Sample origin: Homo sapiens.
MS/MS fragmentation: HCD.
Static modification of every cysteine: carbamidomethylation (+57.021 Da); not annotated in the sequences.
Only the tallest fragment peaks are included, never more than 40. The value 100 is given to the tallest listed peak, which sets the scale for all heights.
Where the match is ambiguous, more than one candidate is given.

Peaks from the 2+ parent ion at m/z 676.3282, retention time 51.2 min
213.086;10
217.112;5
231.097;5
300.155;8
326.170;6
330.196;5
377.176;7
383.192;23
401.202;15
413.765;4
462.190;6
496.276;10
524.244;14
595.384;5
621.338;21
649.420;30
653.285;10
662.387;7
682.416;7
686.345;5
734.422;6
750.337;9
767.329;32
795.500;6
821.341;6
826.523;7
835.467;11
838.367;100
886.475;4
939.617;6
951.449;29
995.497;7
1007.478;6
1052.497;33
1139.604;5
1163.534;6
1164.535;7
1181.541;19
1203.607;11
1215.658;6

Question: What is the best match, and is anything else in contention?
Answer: GIETIANEFSDR
Reliability: 99%
Alternative assignments: none

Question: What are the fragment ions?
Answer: int(ET-H2O) at 213.086 | int(ET) at 231.097 | b3 at 300.155 | y3 at 377.176 | b4-H2O at 383.192 | b4 at 401.202 | b5-H2O at 496.276 | y4 at 524.244 | y5 at 653.285 | y6 at 767.329 | y7-NH3 at 821.341 | y7 at 838.367 | y8 at 951.449 | y9 at 1052.497 | y10-H2O at 1163.534 | y10-H2O 13C at 1164.535 | y10 at 1181.541